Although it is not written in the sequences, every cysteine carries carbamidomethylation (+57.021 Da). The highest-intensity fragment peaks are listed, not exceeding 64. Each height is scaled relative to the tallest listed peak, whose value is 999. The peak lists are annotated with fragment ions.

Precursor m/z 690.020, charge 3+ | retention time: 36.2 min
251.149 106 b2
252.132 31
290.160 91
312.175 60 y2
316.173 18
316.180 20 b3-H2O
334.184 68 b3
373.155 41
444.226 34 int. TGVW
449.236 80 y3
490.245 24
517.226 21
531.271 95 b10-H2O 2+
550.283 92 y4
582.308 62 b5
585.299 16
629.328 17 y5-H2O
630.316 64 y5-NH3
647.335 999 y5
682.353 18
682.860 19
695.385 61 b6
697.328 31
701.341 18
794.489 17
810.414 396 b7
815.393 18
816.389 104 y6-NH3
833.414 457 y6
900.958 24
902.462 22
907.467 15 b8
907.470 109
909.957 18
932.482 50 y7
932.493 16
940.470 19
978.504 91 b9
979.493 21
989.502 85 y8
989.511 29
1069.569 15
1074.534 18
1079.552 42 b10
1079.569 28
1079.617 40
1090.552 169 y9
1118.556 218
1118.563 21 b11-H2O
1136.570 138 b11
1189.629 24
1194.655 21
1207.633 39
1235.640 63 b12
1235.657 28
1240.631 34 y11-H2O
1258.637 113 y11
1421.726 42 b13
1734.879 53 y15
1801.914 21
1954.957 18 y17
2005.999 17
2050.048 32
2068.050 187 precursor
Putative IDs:
#1 IHT(-h2o)FTIDPATGVWPTHHR [85%]
#2 other [15%]
Elemental formula: C96H138N28O24
Calculated monoisotopic mass: 2067.0439 Da
Intensity explained: 77%
Bonds covered: 15 of 17
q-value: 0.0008

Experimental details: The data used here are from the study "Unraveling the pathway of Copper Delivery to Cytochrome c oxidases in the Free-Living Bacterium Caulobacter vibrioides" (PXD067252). In terms of species, the sample is from Caulobacter vibrioides NA1000. Proteins were subjected to digestion with trypsin. Spectra from timsTOF Pro.